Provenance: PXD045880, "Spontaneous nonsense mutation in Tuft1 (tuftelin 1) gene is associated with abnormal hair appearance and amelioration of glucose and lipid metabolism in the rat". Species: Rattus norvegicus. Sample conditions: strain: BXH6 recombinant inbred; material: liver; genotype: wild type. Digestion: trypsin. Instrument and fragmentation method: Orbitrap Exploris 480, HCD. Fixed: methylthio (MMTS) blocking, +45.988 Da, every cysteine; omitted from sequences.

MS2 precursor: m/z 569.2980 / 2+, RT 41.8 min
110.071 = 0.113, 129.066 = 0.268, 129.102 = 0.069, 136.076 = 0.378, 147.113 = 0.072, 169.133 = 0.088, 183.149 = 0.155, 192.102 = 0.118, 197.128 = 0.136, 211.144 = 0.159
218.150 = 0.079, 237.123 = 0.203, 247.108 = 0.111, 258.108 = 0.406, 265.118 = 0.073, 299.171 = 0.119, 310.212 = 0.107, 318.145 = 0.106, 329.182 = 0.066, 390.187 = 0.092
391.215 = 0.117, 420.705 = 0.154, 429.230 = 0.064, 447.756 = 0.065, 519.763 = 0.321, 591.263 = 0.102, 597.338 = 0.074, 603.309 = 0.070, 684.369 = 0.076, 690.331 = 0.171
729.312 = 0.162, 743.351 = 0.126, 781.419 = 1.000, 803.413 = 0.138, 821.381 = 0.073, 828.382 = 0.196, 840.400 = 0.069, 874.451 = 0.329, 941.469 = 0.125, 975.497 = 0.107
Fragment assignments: 597.34 y5; 299.17 y5^2; 684.37 y6; 781.42 y7; 391.22 y7^2; 129.07 b2; 258.11 b3
Sequence: GAEVPSPPVER
Certainty: 99%
Mods: none | Elemental formula: C49H80N14O17 | Precursor mass error: -1.0 ppm | Explained intensity: 32% | Bond coverage: 5 of 10 | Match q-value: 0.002 | Observed mass: 1136.581 Da
Likely co-fragmented peptide: YTALVDAEEK [z=2] - 147.11 y1; 265.12 b2; 591.26 y5; 690.33 y6; 803.41 y7; 874.45 y8; 975.50 y9